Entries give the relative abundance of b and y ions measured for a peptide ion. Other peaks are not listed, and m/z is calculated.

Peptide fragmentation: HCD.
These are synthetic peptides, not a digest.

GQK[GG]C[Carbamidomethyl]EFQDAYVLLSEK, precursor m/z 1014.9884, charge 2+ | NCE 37
147.113  410 [y1]; 186.087  160 [b2]
276.155  180 [y2]; 363.187  1000 [y3]
428.225  570 [b3]; 476.271  660 [y4]
588.256  80 [b4]; 589.356  780 [y5]
688.424  300 [y6]; 717.298  40 [b5]
851.487  170 [y7]; 922.524  170 [y8]
1037.551  180 [y9]; 1165.610  120 [y10]
1178.490  60 [b9]; 1312.678  140 [y11]
1441.721  70 [y12]; 1601.752  70 [y13]

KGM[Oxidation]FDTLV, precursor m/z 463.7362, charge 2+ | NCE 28
118.086  860 [y1]; 231.170  160 [y2]
298.131  20 [b5(2+)]; 333.159  40 [b3]
348.655  180 [b6(2+)]; 480.228  30 [b4]
595.254  130 [b5]; 696.302  1000 [b6]
809.386  900 [b7]

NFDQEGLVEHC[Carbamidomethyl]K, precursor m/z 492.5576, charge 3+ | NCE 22
262.119  150 [b2]; 307.143  20 [y2]
336.660  40 [y5(2+)]; 377.146  20 [b3]
421.713  80 [y7(2+)]; 444.202  30 [y3]
486.234  80 [y8(2+)]; 550.264  180 [y9(2+)]
573.245  60 [y4]; 607.777  1000 [y10(2+)]
672.313  80 [y5]; 681.311  210 [y11(2+)]
691.268  20 [b6]; 785.397  10 [y6]
842.419  40 [y7]; 971.461  20 [y8]

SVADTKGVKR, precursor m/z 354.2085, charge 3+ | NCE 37
175.119  348 [y1]; 187.108  87 [b2]
294.203  87 [y5(2+)]; 303.214  65 [y2]
344.727  141 [y6(2+)]; 437.759  43 [y8(2+)]
459.304  1000 [y4]; 587.399  250 [y5]
688.446  141 [y6]; 803.473  54 [y7]

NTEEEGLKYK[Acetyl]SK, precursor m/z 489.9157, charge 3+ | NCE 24
147.113  20 [y1]; 216.098  150 [b2]
234.145  20 [y2]; 348.208  10 [y5(2+)]
433.261  130 [y7(2+)]; 497.782  150 [y8(2+)]
562.303  410 [y9(2+)]; 567.314  80 [y4]
626.825  1000 [y10(2+)]; 677.348  430 [y11(2+)]
695.409  10 [y5]; 865.514  20 [y7]

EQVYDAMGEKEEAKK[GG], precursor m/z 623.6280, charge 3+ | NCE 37
258.108  530 [b2]; 261.156  1000 [y1]
357.177  60 [b3]; 389.251  480 [y2]
423.738  110 [y6(2+)]; 460.288  400 [y3]
488.259  120 [y7(2+)]; 516.770  260 [y8(2+)]
576.255  50 [b10(2+)]; 582.290  350 [y9(2+)]
589.330  270 [y4]; 617.808  400 [y10(2+)]
675.322  500 [y11(2+)]; 718.373  360 [y5]
756.854  430 [y12(2+)]; 806.388  150 [y13(2+)]
846.468  410 [y6]; 975.511  230 [y7]
1032.532  660 [y8]; 1163.573  150 [y9]
1234.610  110 [y10]; 1349.637  130 [y11]